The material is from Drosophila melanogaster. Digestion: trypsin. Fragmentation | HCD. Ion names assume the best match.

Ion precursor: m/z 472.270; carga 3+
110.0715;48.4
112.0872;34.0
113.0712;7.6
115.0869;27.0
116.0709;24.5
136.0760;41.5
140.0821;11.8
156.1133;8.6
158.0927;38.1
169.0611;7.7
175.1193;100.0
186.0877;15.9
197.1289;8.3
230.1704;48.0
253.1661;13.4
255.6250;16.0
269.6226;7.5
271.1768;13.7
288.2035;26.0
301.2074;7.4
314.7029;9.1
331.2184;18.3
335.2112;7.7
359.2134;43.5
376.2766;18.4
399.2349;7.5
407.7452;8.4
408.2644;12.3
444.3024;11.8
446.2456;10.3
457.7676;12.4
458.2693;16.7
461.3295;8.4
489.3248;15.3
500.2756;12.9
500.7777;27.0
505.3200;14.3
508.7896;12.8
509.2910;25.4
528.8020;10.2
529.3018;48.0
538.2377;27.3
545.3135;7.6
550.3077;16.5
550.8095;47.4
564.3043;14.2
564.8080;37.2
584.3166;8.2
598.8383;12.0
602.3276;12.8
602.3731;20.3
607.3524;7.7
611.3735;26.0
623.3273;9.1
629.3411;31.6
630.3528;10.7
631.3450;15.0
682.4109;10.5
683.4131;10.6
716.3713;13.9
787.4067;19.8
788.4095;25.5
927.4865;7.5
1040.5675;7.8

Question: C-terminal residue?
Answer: Arginine (R)

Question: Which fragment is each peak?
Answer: imm(R-NH3) 112.0872, y1-NH3 158.0927, y1 175.1193, cleaved tag 230.1704, y2-NH3 271.1768, y2 288.2035, b3++ 314.7029, a1 331.2184, b1 359.2134, y3-NH3 399.2349, a2 444.3024, b7++ 500.2756, y9++ 528.8020, b8++ 564.3043, y5-H2O 584.3166, y5 602.3276, b3-NH3 611.3735, b4-NH3 682.4109, y6 716.3713, y7 787.4067

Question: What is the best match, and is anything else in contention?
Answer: [+229.1629]-ELRANEGQLR [very high, 99%]

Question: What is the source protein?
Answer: Karst, isoform E (kst, A8JNJ6), residues 1495 to 1504.

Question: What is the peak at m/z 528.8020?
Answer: The peak at m/z 528.8020 comes from y9++, that is, the last 9 residues (LRANEGQLR), charge 2+.

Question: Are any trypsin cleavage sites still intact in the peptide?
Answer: 1, C-terminal to R3.

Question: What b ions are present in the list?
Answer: b1, b3, b7 and b8.